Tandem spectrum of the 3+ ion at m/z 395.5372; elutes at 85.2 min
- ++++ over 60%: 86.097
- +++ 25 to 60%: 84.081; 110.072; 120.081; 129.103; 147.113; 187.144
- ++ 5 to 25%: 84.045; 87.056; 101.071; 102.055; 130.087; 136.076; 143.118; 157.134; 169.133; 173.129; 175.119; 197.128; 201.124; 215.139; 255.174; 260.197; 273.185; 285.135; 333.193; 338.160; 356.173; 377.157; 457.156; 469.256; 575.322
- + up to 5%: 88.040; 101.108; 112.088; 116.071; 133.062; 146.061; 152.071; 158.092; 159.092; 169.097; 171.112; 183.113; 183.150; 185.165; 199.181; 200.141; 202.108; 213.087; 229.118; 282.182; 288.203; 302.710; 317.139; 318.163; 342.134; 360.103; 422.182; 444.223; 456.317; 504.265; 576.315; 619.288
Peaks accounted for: 147.113 (y1); 260.197 (y2); 504.265 (y4); 619.288 (y5); 285.135 (b2); 356.173 (b3); 469.256 (b4); 129.103 (y1-H2O); 130.087 (y1-NH3); 338.160 (b3-H2O); 201.124 (internal DL-CO); 213.087 (internal PD); 229.118 (internal DL); 282.182 (internal ALP); 360.103 (internal DED); 457.156 (internal PDED); 84.045 (immonium E-H2O); 84.081 (immonium K-NH3); 86.097 (immonium L/I); 88.040 (immonium D); 101.108 (immonium K); 102.055 (immonium E); 110.072 (immonium H); 120.081 (immonium F)
Candidate sequences: {"HFALPDEDLK": 0.99}
PTMs: none | Calculated mass: 1183.5873 Da | Precursor error: +2.0 ppm | Intensity explained: 58% | Bonds covered: 7 of 9 | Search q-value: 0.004 | From protein: Putative glucosylceramidase 3 (gba-3, G5ECR8) | Location: 172-181 | Species: Caenorhabditis elegans | Stretches of unproven order: H1-F2, E7-D8

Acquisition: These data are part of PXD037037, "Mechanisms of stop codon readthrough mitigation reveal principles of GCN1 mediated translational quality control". The study covers Caenorhabditis elegans and Homo sapiens. Digestion enzyme: trypsin. MS2 spectra: HCD, acquired on Q Exactive HF.